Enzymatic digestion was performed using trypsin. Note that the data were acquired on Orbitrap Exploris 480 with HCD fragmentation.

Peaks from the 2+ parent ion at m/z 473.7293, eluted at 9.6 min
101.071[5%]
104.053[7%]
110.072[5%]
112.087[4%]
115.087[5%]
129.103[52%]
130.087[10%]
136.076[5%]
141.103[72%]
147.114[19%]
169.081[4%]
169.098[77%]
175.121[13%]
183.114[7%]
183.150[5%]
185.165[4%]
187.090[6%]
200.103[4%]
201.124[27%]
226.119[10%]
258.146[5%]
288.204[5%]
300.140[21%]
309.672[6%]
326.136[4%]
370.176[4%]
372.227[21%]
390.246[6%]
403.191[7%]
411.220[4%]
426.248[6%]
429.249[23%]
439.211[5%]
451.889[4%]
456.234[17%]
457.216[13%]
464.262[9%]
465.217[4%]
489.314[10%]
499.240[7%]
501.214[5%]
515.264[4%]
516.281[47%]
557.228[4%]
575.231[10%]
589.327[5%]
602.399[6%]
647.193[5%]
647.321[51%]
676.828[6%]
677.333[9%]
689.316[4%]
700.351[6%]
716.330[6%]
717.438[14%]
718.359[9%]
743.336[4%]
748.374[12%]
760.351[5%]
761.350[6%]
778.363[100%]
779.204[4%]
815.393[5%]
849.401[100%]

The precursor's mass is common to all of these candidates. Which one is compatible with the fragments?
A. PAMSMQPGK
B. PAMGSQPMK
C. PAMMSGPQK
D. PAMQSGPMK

(C)
Tally of matched b and y ions: 8 for A, 6 for B, 10 for C and 6 for D.

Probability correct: 0.99
Ions assigned: [(849.401, "y8"), (778.363, "y7"), (169.098, "b2"), (141.103, "a2"), (129.103, "y1-18"), (647.321, "y6"), (516.281, "y5"), (429.249, "y4"), (372.227, "y3"), (300.140, "b3"), (147.114, "y1"), (575.231, "b6"), (226.119, "int(PQ)"), (130.087, "y1-17"), (104.053, "Imm-M"), (258.146, "y2-17"), (760.351, "y7-18"), (101.071, "Imm-Q"), (370.176, "int(SGPQ)"), (557.228, "b6-18"), (465.217, "precursor-17^2+")]